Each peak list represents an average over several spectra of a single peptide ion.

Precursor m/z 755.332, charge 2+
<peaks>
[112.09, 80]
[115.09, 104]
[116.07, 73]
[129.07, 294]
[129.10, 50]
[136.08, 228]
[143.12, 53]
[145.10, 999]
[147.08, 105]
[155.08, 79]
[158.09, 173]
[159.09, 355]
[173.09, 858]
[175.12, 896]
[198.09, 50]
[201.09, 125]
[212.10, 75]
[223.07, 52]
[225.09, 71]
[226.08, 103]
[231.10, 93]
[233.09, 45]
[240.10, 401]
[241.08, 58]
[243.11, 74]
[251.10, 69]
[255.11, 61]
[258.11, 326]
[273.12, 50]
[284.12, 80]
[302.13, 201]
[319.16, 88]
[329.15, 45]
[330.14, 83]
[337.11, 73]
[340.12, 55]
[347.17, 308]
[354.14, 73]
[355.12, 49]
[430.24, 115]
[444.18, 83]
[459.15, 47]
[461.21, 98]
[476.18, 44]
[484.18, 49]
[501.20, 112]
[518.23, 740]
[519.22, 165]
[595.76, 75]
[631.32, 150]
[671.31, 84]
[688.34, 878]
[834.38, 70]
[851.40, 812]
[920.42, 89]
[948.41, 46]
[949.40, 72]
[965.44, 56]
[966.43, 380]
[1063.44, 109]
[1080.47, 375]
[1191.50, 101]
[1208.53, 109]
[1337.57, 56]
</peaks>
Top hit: TAEQNN(+0.98)YGIGNGDR (95%); alternatively TAEQN(+0.98)NYGIGNGDR (5%)
Mods: deamidation on N6
Calculated mass: 1508.6492 Da
Intensity explained: 78%
Marked peaks (first sequence):
  145.10 a2
  175.12 y1
  688.34 y7
  173.09 b2
  851.40 y8
  518.23 y5
  240.10 int. EQ-H2O
  966.43 y9
  1080.47 y10
  258.11 int. EQ
  347.17 y3
  136.08 immonium Y
  302.13 b3
  158.09 y1-NH3
  631.32 y6
  201.09 int. AE
  501.20 y5-NH3
  1063.44 y10-NH3
  1208.53 y11
  1191.50 y11-NH3
  461.21 y4
  671.31 y7-NH3
  444.18 y4-NH3
  330.14 y3-NH3
  112.09 immonium R-NH3
  284.12 b3-H2O
  155.08 b2-H2O
  595.76 y11-H2O(2+)
  243.11 int. QN
  949.40 y9-NH3
  834.38 y8-NH3
  1337.57 y12
  273.12 y2-NH3
  948.41 y9-H2O
  329.15 int. AEQ

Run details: Source organism: Escherichia coli. Frag. method: HCD.